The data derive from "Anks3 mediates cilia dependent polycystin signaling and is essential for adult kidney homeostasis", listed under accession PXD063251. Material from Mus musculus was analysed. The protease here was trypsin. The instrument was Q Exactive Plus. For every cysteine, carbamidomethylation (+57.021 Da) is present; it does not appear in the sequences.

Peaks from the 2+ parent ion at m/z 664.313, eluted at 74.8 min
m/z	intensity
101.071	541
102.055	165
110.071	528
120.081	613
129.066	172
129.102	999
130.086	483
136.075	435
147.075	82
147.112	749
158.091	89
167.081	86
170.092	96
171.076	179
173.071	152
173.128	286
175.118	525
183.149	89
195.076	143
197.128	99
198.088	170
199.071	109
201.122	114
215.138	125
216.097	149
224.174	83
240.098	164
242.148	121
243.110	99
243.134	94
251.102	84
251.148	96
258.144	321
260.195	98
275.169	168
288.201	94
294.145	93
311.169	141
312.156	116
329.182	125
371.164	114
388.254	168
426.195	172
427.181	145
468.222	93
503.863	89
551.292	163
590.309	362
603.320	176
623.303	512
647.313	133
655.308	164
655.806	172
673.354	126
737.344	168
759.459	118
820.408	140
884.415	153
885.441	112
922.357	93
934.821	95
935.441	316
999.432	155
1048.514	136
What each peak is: y1 +K at 147.112 | y2 +Q at 275.169 | y3 +L at 388.254 | y5 +SD at 590.309 | y6 +M[Oxidation] at 737.344 | y7 +F at 884.415 | y8 +D at 999.432 | b2 +QS at 216.097 | b3 +I at 329.182 | y1-H2O at 129.102 | y1-NH3 at 130.086 | y2-NH3 at 258.144 | y8-CH4SO at 935.441 | b2-H2O at 198.088 | b2-NH3 at 199.071 | b3-H2O at 311.169 | b3-NH3 at 312.156 | b4-H2O at 426.195 | b4-NH3 at 427.181 | b8-H2O at 922.357 | a1 at 101.071 | precursor-H2O++ at 655.308 | precursor-NH3++ at 655.806 | int(SI-CO) at 173.128 | int(SI) at 201.122 | int(LQ) at 242.148 | immonium F at 120.081
Best match: QSIDFM[Oxidation]SDLQK
Assignment confidence: very high
PTMs: oxidation on M6
Chemical formula: C56H90N14O21S
Theoretical neutral mass: 1326.6126 Da
Intensity explained: 55%
Backbone bonds with an ion: 8 of 10
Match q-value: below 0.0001
Measured neutral mass: 1326.611 Da
Order not shown by the fragments: Q1-S2, S7-D8